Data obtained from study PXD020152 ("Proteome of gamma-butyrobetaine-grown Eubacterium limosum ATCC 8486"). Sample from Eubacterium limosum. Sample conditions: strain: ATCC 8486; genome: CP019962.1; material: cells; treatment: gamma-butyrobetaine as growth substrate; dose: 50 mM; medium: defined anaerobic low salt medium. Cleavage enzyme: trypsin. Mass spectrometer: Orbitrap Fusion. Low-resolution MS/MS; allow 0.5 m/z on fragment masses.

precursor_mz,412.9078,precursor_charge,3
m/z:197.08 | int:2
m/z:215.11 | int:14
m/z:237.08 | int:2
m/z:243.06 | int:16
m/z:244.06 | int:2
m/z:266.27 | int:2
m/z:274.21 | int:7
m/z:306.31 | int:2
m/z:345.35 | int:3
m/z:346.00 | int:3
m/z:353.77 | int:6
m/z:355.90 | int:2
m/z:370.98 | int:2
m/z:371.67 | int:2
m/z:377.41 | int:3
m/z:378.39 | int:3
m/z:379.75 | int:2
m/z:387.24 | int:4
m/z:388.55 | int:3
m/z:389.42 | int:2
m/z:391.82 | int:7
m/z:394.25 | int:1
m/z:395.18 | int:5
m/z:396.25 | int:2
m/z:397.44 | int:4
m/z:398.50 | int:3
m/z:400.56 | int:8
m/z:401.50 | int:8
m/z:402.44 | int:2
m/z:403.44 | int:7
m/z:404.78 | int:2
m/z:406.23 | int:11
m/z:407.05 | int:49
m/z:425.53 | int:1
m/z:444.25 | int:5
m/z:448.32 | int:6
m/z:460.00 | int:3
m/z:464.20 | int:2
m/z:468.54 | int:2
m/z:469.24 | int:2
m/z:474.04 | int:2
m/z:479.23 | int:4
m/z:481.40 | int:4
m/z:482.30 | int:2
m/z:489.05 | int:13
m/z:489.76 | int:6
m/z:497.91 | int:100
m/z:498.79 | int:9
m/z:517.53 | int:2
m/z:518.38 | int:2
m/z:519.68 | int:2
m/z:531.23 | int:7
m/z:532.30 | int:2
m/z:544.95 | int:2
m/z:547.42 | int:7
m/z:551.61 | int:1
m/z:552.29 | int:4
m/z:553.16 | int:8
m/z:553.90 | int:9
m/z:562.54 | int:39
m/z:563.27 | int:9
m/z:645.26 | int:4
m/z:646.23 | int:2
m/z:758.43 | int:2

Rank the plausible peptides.
LEVHINSGIVR, firm, 99%

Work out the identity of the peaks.
215.11: a2, 243.06: b2, 274.21: y2, 353.77: b6 2+, 379.75: y7 2+, 387.24: y3, 407.05: precursor-H2O 3+, 444.25: y4, 448.32: y8 2+, 479.23: b4, 497.91: y9 2+, 531.23: y5, 532.30: y5 13C, 562.54: y10 2+, 645.26: y6, 646.23: y6 13C, 758.43: y7

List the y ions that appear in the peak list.
y2, y3, y4, y5, y6, y7, y8, y9 and y10.

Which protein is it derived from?
HTH deoR-type domain-containing protein (B2M23_16205, A0AAC9QWP6), residues 139 to 149.

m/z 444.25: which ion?
It is y4 at m/z 444.25: the last 4 residues (GIVR), charge 1+.